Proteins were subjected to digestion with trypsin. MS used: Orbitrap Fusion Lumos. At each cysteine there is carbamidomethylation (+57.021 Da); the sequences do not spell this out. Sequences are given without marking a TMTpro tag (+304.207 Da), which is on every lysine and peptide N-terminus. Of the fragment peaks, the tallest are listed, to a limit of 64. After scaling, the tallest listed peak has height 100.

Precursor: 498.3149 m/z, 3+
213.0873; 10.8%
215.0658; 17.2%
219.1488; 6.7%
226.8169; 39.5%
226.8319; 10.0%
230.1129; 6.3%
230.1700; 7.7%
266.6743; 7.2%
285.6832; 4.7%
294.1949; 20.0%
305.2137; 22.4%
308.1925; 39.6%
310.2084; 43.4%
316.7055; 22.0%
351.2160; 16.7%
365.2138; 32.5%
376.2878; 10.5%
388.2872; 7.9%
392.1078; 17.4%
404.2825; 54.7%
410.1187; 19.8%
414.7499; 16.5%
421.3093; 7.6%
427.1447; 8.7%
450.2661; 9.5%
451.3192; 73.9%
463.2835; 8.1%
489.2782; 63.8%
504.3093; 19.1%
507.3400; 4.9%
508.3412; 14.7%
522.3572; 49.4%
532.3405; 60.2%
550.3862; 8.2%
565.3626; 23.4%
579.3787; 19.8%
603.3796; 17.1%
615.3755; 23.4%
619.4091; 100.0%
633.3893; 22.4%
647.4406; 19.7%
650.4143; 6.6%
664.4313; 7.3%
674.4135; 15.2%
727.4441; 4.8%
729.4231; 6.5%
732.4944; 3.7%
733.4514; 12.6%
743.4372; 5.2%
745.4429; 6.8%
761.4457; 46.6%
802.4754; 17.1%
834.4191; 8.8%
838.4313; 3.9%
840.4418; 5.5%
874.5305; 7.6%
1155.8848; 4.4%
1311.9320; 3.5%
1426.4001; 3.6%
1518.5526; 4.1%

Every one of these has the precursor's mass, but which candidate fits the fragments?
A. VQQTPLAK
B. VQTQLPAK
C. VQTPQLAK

(B)

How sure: high
Fragment ions: int(QT) 230.1129 | cleaved tag 305.2137 | y(3)++ 310.2084 | a(1)+ 376.2878 | b(1)+ 404.2825 | y(1)+ 451.3192 | y(2)+ 522.3572 | b(2)+ 532.3405 | b(3)-H2O+ 615.3755 | y(3)+ 619.4091 | b(3)+ 633.3893 | y(4)+ 732.4944 | a(4)+ 733.4514 | b(4)-H2O+ 743.4372 | b(4)+ 761.4457 | b(5)+ 874.5305